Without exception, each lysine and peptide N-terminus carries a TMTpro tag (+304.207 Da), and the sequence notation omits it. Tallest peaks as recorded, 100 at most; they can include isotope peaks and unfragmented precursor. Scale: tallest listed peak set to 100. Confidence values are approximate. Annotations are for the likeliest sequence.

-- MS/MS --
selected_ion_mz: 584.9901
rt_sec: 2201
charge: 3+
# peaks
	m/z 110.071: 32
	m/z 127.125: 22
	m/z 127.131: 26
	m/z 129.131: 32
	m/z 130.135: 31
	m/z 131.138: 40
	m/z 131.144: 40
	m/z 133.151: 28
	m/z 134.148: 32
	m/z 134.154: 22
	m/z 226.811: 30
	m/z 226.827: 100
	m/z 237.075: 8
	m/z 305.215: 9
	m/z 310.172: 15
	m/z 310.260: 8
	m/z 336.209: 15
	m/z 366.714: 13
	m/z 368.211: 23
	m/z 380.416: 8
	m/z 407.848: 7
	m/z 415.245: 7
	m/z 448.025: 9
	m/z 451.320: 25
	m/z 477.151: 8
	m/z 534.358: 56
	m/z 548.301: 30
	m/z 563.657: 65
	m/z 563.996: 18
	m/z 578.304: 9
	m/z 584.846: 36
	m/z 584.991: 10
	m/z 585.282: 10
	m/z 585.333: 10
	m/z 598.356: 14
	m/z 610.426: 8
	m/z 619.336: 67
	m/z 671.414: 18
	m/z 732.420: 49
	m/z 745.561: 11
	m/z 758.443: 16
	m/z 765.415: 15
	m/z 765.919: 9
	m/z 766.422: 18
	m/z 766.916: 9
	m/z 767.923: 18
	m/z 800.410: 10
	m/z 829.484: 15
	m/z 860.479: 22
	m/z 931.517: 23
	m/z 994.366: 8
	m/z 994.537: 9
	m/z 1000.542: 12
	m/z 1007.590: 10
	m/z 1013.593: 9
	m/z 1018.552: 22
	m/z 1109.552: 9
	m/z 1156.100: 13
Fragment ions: 110.071 immonium H, 127.125 reporter ion, 127.131 reporter ion, 129.131 reporter ion, 130.135 reporter ion, 131.138 reporter ion, 131.144 reporter ion, 133.151 reporter ion, 134.148 reporter ion, 134.154 reporter ion, 305.215 intact tag, 336.209 y3-CH4SO++, 368.211 y3++, 451.320 y1+, 534.358 y2-CH4SO+, 548.301 b2+, 563.657 parent-CH4SO+++, 563.996 parent-CH4SO+++ isotope, 578.304 b8++, 584.991 parent+++, 598.356 y2+, 619.336 b3+, 671.414 y3-CH4SO+, 732.420 b4+, 758.443 y4-CH4SO+, 829.484 y5-CH4SO+, 860.479 b5+, 931.517 b6+, 1000.542 b7-H2O+, 1018.552 b7+
Peptide matches:
#1 NEALQASHM(+15.99)K [0.99]
Monoisotopic mass: 1751.9485 Da | Precursor error: -0.0 ppm | Intensity explained: 66% | Backbone bonds with an ion: 8 of 9 | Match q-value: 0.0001

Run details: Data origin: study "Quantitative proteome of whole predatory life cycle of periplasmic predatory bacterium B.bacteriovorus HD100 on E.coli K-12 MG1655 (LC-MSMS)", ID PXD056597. Sample from Bdellovibrio bacteriovorus HD100. Sample conditions: strain: HD100 and K-12 MG1655; material: cell pellet; genotype: wild type; medium: Ca/HEPES buffer. Protein digestion was performed with trypsin. The mass spectrometer used for acquisition was Orbitrap Fusion Lumos.